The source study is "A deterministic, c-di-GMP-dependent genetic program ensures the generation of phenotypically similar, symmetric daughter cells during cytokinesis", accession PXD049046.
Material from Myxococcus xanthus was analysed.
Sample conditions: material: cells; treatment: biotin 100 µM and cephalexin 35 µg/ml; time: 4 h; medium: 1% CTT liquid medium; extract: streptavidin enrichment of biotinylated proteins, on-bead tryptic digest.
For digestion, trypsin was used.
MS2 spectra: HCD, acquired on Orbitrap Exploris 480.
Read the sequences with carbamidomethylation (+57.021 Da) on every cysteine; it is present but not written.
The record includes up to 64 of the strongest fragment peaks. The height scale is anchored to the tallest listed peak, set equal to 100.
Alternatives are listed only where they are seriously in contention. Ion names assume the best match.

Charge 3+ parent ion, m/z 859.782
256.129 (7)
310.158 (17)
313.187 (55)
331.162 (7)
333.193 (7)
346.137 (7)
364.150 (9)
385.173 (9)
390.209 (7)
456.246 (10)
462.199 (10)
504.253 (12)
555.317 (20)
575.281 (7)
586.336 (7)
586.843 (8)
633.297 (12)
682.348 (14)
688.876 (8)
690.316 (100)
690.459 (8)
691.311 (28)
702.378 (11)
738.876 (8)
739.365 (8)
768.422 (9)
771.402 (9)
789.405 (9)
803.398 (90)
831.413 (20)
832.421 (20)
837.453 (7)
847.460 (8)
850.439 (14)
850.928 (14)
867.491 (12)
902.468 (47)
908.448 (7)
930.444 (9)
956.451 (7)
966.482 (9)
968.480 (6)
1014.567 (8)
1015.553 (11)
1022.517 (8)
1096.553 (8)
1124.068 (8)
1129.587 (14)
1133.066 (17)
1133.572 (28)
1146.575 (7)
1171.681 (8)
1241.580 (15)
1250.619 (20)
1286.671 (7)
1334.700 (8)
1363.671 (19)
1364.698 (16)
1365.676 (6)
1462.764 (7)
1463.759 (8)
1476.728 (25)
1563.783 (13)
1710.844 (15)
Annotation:
- 256.129: internal PGT
- 313.187: b3
- 333.193: y3
- 390.209: y4
- 456.246: internal PGTSL
- 462.199: internal PSYN
- 504.253: y5
- 555.317: internal PGTSLV
- 575.281: internal PSYNL
- 633.297: y6
- 690.316: y7
- 738.876: y14 2+
- 768.422: b8
- 803.398: y8
- 867.491: b9
- 902.468: y9
- 1014.567: b10
- 1015.553: y10
- 1124.068: y22-H2O 2+
- 1129.587: y11
- 1133.066: y22 2+
- 1133.572: y22 2+ iso1
- 1476.728: y14
- 1563.783: y15
- 1710.844: y16
Peptide: NVVPGTSLVFSPSYNLVLGENGTGR, very strong
Formula: C114H181N31O37 | Source protein: ATPase AAA-type core domain-containing protein (BHS09_31140, A0AAE6G4Z9) | Residues: 54-78 | Protein's organism: Myxococcus xanthus | Residues whose order the peaks leave open: N1-V3, P4-L8, P12-Y14, T23-R25